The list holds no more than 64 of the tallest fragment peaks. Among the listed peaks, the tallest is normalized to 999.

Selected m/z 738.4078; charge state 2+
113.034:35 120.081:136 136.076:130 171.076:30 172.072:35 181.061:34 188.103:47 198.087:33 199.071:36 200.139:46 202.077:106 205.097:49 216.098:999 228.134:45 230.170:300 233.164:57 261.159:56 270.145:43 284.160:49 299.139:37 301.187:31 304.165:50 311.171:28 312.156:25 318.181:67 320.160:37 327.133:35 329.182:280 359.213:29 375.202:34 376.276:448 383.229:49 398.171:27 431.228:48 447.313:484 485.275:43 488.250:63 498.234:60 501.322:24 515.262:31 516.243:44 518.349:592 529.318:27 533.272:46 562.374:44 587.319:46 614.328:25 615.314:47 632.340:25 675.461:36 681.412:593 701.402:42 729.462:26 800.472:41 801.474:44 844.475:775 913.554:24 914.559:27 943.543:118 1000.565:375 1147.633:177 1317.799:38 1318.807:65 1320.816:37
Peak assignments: 376.276 is y1, 447.313 is y2, 518.349 is y3, 681.412 is y4, 844.475 is y5, 943.543 is y6, 1000.565 is y7, 1147.633 is y8, 216.098 is b2, 329.182 is b3, 533.272 is b5, 632.340 is b6, 501.322 is y3-NH3, 198.087 is b2-H2O, 199.071 is b2-NH3, 311.171 is b3-H2O, 312.156 is b3-NH3, 515.262 is b5-H2O, 516.243 is b5-NH3, 614.328 is b6-H2O, 615.314 is b6-NH3, 188.103 is a2, 301.187 is a3, 200.139 is internal-NL-CO, 205.097 is internal-FG, 228.134 is internal-NL, 233.164 is internal-LF-CO, 261.159 is internal-LF, 299.139 is internal-YY-CO, 304.165 is internal-FGV, 318.181 is internal-LFG, 320.160 is internal-GVY, 327.133 is internal-YY, 375.202 is internal-NLF, 398.171 is internal-YYA, 120.081 is imm F, 136.076 is imm Y, 230.170 is intact tag
Candidate: TNLFGVYYAAK[+229.1629]
Est. probability: 99%
Modified residues: a TMT 6/10/11-plex tag on K11
Calculated mass: 1474.8023 Da
Share of listed intensity explained: 85%
Backbone bonds with an ion: 9 of 10

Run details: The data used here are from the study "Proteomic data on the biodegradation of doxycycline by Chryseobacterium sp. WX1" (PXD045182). Material from Chryseobacterium sp. P567 was analysed. Sample conditions: strain: WX1; material: cells; time: 24 h; medium: doxycycline degradation medium. The enzyme used for digestion was trypsin. Fragmentation by HCD; spectra measured on Orbitrap Exploris 480.